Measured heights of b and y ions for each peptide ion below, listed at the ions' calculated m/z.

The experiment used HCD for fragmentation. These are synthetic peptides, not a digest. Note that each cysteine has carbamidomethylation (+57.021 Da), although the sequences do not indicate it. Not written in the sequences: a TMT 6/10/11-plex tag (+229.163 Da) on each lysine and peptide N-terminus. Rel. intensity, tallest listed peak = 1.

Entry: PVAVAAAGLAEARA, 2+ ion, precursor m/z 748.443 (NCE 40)
317.193(1.00) (y3); 497.328(1.00) (b3); 426.291(0.77) (b2); 866.530(0.59) (b8); 596.397(0.54) (b4)
667.434(0.49) (b5); 738.471(0.36) (b6); 900.490(0.36) (y10); 246.156(0.34) (y2); 999.558(0.32) (y11)
1070.595(0.29) (y12); 829.453(0.27) (y9); 758.416(0.19) (y8); 809.508(0.15) (b7); 687.378(0.14) (y7)
1169.664(0.14) (y13); 979.614(0.10) (b9); 327.223(0.08) (b1); 446.236(0.06) (y4); 517.273(0.06) (y5)
630.357(0.05) (y6); 1050.651(0.05) (b10); 1179.693(0.05) (b11); 703.919(0.04) (b13^2); 1250.731(0.04) (b12)

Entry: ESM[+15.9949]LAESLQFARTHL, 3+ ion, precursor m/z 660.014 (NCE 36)
593.280(1.00) (b3); 706.364(0.78) (b4); 744.415(0.75) (y6); 872.474(0.71) (y7); 597.347(0.42) (y5)
777.401(0.38) (b5); 855.440(0.29) (b13^2); 1072.590(0.27) (y9); 993.476(0.23) (b7); 526.310(0.21) (y4)
985.558(0.19) (y8); 446.245(0.18) (b2); 906.444(0.18) (b6); 269.161(0.17) (y2); 1201.632(0.17) (y10)
132.102(0.15) (y1); 372.711(0.09) (y6^2); 359.213(0.08) (b1); 436.741(0.08) (y7^2); 370.208(0.07) (y3)
536.799(0.05) (y9^2); 810.414(0.05) (y14^2); 493.283(0.04) (y8^2)

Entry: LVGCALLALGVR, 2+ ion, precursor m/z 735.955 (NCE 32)
343.254(1.00) (b1); 1128.656(0.87) (y11); 1029.587(0.71) (y10); 442.323(0.62) (b2); 175.119(0.40) (y1)
843.496(0.37) (b6); 1027.617(0.29) (b8); 956.580(0.26) (b7); 730.412(0.21) (b5); 1140.701(0.15) (b9)
1197.723(0.13) (b10); 1296.791(0.13) (b11); 499.344(0.12) (b3); 659.375(0.12) (b4); 812.535(0.12) (y8)
515.330(0.10) (y5); 741.498(0.10) (y7); 972.566(0.10) (y9); 628.414(0.09) (y6); 331.209(0.06) (y3)
444.293(0.04) (y4); 274.187(0.03) (y2)